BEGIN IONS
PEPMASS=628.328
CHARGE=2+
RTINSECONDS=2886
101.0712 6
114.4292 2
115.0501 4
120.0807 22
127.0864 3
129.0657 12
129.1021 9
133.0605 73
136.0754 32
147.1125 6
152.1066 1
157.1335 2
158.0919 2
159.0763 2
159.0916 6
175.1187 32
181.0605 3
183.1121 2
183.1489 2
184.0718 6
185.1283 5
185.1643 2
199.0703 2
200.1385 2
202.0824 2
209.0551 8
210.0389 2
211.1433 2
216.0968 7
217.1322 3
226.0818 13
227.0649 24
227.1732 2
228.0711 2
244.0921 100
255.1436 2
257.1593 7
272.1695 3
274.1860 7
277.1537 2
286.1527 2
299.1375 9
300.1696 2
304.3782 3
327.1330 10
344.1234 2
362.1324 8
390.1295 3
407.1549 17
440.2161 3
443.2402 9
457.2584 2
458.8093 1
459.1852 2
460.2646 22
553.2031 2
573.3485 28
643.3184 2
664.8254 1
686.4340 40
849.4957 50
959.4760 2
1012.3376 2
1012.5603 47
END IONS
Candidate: DQYYIIWVR (99%)
Molecular formula: C61H86N14O15; Explained intensity: 70%; Bond coverage: 7 of 8; Protein match: Uncharacterized protein (PCOR1329_LOCUS52807, A0ABN9V283); Measured neutral mass: 1254.641 Da; Residues whose order the peaks leave open: D1-Q2
Assignments: y1 (175.1187); y2 (274.1860); y3 (460.2646); y4 (573.3485); y5 (686.4340); y6 (849.4957); y7 (1012.5603); b2 (244.0921); b3 (407.1549); y1-NH3 (158.0919); y2-NH3 (257.1593); y3-NH3 (443.2402); b2-H2O (226.0818); b2-NH3 (227.0649); b3-NH3 (390.1295); a2 (216.0968); int II (227.1732); int YI (277.1537); int WV (286.1527); int YY-CO (299.1375); int IW (300.1696); int YY (327.1330); int YYI (440.2161); immonium Q (101.0712); immonium Y (136.0754); immonium W (159.0916); b2-NH3 isotope (228.0711)

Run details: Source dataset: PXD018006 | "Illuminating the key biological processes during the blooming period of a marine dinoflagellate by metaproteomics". The analysed material came from Prorocentrum donghaiense. Trypsin digestion, Strata-X C18 desalting, high-pH reversed-phase fractionation into 10 fractions, each analysed twice by nano-LC-MS/MS on a Q Exactive HF, data-dependent top-30 acquisition, label-free. Sample conditions: material: cells (field phytoplankton); setting: coastal sea, dinoflagellate bloom area; extract: tryptic peptides, high-pH reversed-phase fraction. Proteolysis: trypsin. The peptide ions were fragmented by HCD; the mass spectrometer was Q Exactive HF.